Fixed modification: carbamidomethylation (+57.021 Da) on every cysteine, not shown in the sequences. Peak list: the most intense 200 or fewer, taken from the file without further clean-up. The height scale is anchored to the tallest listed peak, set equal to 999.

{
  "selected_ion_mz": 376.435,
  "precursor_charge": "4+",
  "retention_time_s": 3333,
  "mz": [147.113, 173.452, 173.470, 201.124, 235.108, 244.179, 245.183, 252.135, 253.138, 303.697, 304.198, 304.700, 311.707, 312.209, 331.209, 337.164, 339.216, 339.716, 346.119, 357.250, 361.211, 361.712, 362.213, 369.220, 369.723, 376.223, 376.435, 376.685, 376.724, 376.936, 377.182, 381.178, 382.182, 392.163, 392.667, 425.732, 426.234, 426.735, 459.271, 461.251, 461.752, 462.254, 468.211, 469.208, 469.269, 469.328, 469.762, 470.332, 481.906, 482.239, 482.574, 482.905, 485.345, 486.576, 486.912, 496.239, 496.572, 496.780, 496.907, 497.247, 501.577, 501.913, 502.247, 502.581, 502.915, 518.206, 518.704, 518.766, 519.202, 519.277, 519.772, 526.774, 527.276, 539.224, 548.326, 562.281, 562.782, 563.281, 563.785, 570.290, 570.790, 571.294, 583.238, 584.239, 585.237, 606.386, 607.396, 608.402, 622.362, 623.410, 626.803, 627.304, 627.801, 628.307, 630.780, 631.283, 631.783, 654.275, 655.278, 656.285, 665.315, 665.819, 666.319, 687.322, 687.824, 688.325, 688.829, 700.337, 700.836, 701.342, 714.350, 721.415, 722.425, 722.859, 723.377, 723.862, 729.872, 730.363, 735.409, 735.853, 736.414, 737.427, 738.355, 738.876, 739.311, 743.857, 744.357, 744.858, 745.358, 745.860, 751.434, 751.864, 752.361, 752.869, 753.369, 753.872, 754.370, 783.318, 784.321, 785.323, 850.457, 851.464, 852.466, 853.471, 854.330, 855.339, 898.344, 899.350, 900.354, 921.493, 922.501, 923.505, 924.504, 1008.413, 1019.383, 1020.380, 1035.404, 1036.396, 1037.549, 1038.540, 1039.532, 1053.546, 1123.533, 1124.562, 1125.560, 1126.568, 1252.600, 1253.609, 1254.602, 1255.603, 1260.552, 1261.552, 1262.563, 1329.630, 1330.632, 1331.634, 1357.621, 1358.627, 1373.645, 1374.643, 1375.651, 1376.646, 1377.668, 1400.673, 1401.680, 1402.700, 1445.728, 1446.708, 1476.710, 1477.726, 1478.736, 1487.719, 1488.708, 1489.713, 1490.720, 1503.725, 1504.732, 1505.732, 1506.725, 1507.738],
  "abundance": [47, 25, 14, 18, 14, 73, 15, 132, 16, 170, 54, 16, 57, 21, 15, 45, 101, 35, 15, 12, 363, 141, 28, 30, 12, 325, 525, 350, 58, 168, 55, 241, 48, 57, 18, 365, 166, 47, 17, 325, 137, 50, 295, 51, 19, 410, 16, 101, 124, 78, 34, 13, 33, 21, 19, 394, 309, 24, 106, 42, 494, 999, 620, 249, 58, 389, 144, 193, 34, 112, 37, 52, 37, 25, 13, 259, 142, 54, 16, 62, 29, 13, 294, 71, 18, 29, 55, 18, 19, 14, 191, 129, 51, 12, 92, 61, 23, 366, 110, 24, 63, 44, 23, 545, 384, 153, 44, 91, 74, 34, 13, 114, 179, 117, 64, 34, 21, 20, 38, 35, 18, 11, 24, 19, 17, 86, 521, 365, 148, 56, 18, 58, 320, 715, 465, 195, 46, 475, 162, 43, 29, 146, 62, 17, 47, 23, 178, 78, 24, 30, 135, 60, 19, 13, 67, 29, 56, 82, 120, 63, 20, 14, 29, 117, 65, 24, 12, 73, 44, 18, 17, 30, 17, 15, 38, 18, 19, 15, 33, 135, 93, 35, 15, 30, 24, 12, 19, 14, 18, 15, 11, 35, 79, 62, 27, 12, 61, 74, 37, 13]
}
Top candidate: SFESDAEDHKPLK, 99%
Modified residues: none; Molecular formula: C65H99N17O24; Matched intensity: 54%; Cleavages seen: 11 of 12; Source protein: Isoform 3 of Neuronal cell adhesion molecule (Nrcam, Q810U4-3); Residues: 1179-1191; Residues whose order the peaks leave open: K10-P11
Matched peaks: 147.113 (y(1)), 357.250 (y(3)), 485.345 (y(4)), 244.179 (z(2)), 469.328 (z(4)), 606.386 (z(5)), 303.697 (z(5)²⁺), 721.415 (z(6)), 361.211 (z(6)²⁺), 850.457 (z(7)), 425.732 (z(7)²⁺), 921.493 (z(8)), 461.251 (z(8)²⁺), 518.766 (z(9)²⁺), 562.281 (z(10)²⁺), 1252.600 (z(11)), 626.803 (z(11)²⁺), 700.337 (z(12)²⁺), 252.135 (c(2)), 381.178 (c(3)), 468.211 (c(4)), 583.238 (c(5)), 654.275 (c(6)), 783.318 (c(7)), 898.344 (c(8)), 1035.404 (c(9)), 518.206 (c(9)²⁺), 1260.552 (c(11)), 630.780 (c(11)²⁺), 1373.645 (c(12)), 687.322 (c(12)²⁺), 470.332 (z(4)+H), 607.396 (z(5)+H), 722.425 (z(6)+H), 851.464 (z(7)+H), 922.501 (z(8)+H), 1124.562 (z(10)+H), 1253.609 (z(11)+H), 1400.673 (z(12)+H), 376.435 (p⁴⁺), 501.577 (p³⁺), 751.864 (p²⁺), 245.183 (z(2) 13C), 253.138 (c(2) 13C), 304.198 (z(5)²⁺ 13C), 304.700 (z(5)²⁺ 13C2), 361.712 (z(6)²⁺ 13C), 362.213 (z(6)²⁺ 13C2), 376.685 (p⁴⁺ 13C), 376.936 (p⁴⁺ 13C2), 382.182 (c(3) 13C), 426.234 (z(7)²⁺ 13C), 426.735 (z(7)²⁺ 13C2), 461.752 (z(8)²⁺ 13C), 462.254 (z(8)²⁺ 13C2), 518.704 (c(9)²⁺ 13C), 519.202 (c(9)²⁺ 13C2), 562.782 (z(10)²⁺ 13C), 563.281 (z(10)²⁺ 13C2), 563.785 (z(10)²⁺ 13C3), 584.239 (c(5) 13C), 608.402 (z(5)+H 13C), 627.304 (z(11)²⁺ 13C), 627.801 (z(11)²⁺ 13C2), 628.307 (z(11)²⁺ 13C3), 631.283 (c(11)²⁺ 13C), 631.783 (c(11)²⁺ 13C2), 655.278 (c(6) 13C), 656.285 (c(6) 13C2), 687.824 (c(12)²⁺ 13C), 688.325 (c(12)²⁺ 13C2), 688.829 (c(12)²⁺ 13C3), 700.836 (z(12)²⁺ 13C), 701.342 (z(12)²⁺ 13C2), 784.321 (c(7) 13C), 785.323 (c(7) 13C2), 852.466 (z(7)+H 13C), 853.471 (z(7)+H 13C2), 899.350 (c(8) 13C), 900.354 (c(8) 13C2), 923.505 (z(8)+H 13C), 924.504 (z(8)+H 13C2), 1125.560 (z(10)+H 13C), 1126.568 (z(10)+H 13C2), 1254.602 (z(11)+H 13C), 1255.603 (z(11)+H 13C2), 1401.680 (z(12)+H 13C)

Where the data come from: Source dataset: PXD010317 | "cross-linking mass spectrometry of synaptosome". The sample analysed here came from Mus musculus. Experimental condition: run type: fraction series; strain: C57BL/6; material: cerebellum; extract: synaptosome fraction; treatment: DSSO cross-linking; fraction: SCX fraction 19. Cleaved with trypsin. Acquisition details: instrument LTQ Orbitrap Elite, fragmentation ETD.